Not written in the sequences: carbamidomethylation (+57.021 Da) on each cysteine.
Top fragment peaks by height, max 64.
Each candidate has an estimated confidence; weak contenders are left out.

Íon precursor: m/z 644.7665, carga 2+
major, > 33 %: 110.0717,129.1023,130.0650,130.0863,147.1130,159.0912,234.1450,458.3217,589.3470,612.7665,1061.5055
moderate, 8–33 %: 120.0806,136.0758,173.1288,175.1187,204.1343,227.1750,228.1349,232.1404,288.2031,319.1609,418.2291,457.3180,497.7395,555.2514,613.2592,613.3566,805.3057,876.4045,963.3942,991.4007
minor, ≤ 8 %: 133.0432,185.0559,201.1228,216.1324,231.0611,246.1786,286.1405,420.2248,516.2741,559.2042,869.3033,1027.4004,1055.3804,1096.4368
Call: DDGDRM[Oxidation]YWSK
Confidence: almost certain, 99%
Other contenders: none in contention
Modifications: oxidation on M6 | Chemical formula: C54H77N15O20S | Calculated monoisotopic mass: 1287.5190 Da | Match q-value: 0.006 | From protein: NTR domain-containing protein (DPMN_172131, A0A9D4E2J1) | Protein positions: 1236-1245 | Protein's organism: Dreissena polymorpha | Measured neutral mass: 1287.518 Da
Peaks accounted for: 147.1130 -> y1 +K, 234.1450 -> y2 +S, 420.2248 -> y3 +W, 231.0611 -> b2 +DD, 559.2042 -> b5 +GDR, 869.3033 -> b7 +M[Oxidation]Y, 1055.3804 -> b8 +W, 129.1023 -> y1-H2O, 130.0863 -> y1-NH3, 216.1324 -> y2-H2O, 805.3057 -> b7-CH4SO, 1027.4004 -> a8, 612.7665 -> p-CH4SO^2, 136.0758 -> imm. Y, 159.0912 -> imm. W

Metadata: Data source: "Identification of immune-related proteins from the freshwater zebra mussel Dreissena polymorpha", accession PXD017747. Taxonomy: Dreissena polymorpha. The enzyme used for digestion was trypsin. Spectra were acquired on Q Exactive HF.